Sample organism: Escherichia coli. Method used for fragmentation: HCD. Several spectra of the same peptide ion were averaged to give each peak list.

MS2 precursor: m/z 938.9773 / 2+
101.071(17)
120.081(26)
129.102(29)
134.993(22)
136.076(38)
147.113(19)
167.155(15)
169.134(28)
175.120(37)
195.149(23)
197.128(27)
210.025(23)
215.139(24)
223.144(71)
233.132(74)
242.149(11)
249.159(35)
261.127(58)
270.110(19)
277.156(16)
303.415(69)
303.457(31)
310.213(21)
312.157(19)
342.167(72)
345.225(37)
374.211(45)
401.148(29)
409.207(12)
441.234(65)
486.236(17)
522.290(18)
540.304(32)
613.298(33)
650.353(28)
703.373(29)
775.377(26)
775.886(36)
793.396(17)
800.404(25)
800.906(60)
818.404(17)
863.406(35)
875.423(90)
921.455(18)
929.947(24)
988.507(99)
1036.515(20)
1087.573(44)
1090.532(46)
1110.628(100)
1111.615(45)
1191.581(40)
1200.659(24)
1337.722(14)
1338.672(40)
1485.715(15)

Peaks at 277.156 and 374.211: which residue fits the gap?
The observed gap, 97.055, agrees with the residue mass of proline (P), 97.053.

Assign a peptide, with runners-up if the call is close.
* YLPDGMLVLGN[Deamidated]TAADGIR 99%

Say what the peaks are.
988.507 y10, 875.423 y9, 800.906 y16^2+, 374.211 b3, 1087.573 y11, 136.076 Y immonium, 345.225 y3, 175.120 y1, 249.159 a2, 613.298 int PDGMLV, 703.373 y7, 401.148 int PDGM, 1200.659 y12, 270.110 int PDG, 818.404 y8, 277.156 b2

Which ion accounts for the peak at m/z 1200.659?
The signal at m/z 1200.659 corresponds to y12, namely the last 12 residues (LVLGNTAADGIR), charge 1+.